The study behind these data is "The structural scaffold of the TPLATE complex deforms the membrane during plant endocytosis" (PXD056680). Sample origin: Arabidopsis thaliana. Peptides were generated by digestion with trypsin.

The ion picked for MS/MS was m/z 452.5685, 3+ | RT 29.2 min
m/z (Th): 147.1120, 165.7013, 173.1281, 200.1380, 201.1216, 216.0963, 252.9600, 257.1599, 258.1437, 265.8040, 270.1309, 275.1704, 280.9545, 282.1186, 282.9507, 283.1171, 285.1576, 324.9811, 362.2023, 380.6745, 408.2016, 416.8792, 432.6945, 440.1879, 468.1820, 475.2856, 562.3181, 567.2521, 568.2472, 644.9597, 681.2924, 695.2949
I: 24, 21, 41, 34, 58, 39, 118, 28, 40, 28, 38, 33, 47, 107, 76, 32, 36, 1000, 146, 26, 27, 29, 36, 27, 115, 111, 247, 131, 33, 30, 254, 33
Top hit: (cam)-SHGEVNISLSQK (45%) or SH(cam)GEVNISLSQK (30%)
Identified fragments under the best match: y1 147.1120 | IS-CO internal 173.1281 | IS internal 201.1216 | SQ internal 216.0963 | y2-H2O 257.1599 | y2-NH3 258.1437 | y2 275.1704 | b2 282.1186 | y3 362.2023 | b8-NH3++ 432.6945 | a4 440.1879 | b4 468.1820 | y4 475.2856 | y5 562.3181 | b5 567.2521 | b6 681.2924